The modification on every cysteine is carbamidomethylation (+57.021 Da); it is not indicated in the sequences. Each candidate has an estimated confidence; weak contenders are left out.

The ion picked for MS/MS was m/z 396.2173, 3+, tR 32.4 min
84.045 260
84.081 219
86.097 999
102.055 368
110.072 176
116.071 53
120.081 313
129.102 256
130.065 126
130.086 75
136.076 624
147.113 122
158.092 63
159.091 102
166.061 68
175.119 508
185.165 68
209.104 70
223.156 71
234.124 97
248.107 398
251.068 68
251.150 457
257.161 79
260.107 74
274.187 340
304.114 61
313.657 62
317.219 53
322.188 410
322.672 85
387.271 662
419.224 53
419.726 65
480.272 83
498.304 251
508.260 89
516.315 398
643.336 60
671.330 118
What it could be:
1. LHAWYELVR - 0.99
PTMs: none
Elemental formula: C57H83N15O13
Theoretical neutral mass: 1185.6295 Da
Share of listed intensity explained: 71%
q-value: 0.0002
Neutral mass: 1185.630 Da
Residues the ladder does not order: L1-H2, W4-Y5
Fragment ions: 84.045: immonium E-H2O; 86.097: immonium L/I; 102.055: immonium E; 110.072: immonium H; 136.076: immonium Y; 158.092: y1-NH3; 159.091: immonium W; 175.119: y1; 209.104: internal-HA; 223.156: a2; 251.150: b2; 257.161: y2-NH3; 274.187: y2; 322.188: b3; 387.271: y3; 498.304: y4-H2O; 516.315: y4; 643.336: a5; 671.330: b5

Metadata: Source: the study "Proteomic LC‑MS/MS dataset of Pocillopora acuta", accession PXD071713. Organism of origin: Pocillopora acuta. Conditions of this sample: material: whole larvae (pool of 10); time: stage 4 settler. Digest: trypsin. Spectra were acquired by HCD fragmentation; the instrument was Q Exactive HF.